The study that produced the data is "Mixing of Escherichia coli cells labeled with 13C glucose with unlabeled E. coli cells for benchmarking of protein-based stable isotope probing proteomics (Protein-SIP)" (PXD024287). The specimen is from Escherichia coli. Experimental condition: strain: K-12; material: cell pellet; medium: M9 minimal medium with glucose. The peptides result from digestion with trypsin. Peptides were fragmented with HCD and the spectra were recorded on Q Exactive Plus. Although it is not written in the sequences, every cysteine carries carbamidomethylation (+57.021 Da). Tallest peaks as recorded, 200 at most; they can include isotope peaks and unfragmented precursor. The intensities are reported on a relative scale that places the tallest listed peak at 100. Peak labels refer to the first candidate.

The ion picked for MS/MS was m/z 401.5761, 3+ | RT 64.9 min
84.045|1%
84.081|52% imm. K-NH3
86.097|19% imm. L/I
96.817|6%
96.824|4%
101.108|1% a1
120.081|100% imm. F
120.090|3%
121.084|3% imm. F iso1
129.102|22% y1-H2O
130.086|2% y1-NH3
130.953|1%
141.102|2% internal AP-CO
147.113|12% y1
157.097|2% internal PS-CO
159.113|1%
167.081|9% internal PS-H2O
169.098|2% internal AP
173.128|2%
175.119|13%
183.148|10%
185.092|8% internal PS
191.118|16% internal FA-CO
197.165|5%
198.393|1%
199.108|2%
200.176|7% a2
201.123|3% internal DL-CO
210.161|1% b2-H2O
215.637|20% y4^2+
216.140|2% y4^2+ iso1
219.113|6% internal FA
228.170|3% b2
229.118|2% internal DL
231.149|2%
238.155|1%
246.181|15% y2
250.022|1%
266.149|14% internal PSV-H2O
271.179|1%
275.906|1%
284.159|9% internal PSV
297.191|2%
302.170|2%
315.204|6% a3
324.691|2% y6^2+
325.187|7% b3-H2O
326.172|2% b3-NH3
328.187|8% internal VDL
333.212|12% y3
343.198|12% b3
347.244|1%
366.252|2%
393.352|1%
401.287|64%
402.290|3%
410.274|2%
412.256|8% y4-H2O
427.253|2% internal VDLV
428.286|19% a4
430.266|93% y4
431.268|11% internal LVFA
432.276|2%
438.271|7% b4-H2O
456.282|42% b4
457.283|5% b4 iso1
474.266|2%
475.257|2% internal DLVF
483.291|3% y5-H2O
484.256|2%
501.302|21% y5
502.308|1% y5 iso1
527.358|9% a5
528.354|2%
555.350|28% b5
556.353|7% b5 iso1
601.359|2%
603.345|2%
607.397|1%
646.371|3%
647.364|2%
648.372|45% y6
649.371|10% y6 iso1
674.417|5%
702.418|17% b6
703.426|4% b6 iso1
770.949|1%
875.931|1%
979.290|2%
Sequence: KVDLVFAPSVK
Posterior probability: 0.99
Modified residues: none
Elemental formula: C57H95N13O15
Theoretical neutral mass: 1201.7071 Da
Precursor mass error: -0.5 ppm
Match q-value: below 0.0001
Protein match: Pantothenate synthetase (panC, Q8X930)
Protein's organism: Escherichia coli
Observed mass: 1201.706 Da
Stretches of unproven order: K1-V2